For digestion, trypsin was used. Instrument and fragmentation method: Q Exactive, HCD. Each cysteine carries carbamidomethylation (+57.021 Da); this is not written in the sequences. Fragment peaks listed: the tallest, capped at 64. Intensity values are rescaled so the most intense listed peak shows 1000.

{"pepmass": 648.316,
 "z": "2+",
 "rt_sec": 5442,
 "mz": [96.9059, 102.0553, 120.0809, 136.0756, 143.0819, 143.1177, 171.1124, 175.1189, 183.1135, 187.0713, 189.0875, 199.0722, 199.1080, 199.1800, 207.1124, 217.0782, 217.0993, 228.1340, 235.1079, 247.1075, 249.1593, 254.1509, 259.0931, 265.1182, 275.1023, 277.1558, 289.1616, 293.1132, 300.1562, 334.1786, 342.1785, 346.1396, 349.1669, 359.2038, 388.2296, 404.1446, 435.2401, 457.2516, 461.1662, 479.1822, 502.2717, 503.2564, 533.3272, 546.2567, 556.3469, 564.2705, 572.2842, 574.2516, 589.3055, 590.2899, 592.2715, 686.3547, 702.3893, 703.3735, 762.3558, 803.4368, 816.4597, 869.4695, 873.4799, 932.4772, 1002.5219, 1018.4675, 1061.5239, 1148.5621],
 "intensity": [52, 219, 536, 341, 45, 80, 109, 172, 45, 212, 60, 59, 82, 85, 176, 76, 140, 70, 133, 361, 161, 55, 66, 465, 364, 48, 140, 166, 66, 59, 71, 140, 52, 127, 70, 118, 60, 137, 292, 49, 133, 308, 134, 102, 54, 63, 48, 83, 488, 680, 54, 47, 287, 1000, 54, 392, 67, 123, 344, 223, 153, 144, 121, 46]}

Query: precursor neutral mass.
1294.617 Da, the result of (m/z minus 1.00728) times 2.

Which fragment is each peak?
120.0809 imm. F | 589.3055 y6 | 803.4368 y8 | 702.3893 y7 | 932.4772 y9 | 102.0553 imm. E | 207.1124 a2 | 175.1189 y1 | 217.0993 b2-H2O | 346.1396 b3-H2O | 289.1616 y3 | 502.2717 y5 | 235.1079 b2 | 1061.5239 y10 | 388.2296 y4 | 572.2842 y6-NH3 | 1148.5621 y11

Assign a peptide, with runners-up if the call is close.
FSEETLSNVGGR
Match confidence: secure
Likely co-fragmented peptide: EYEGIISGSPSR/2 at m/z 647.82, with 293.1132 b2 | 359.2038 y3 | 503.2564 y5 | 590.2899 y6 | 703.3735 y7 | 816.4597 y8 | 873.4799 y9 | 1002.5219 y10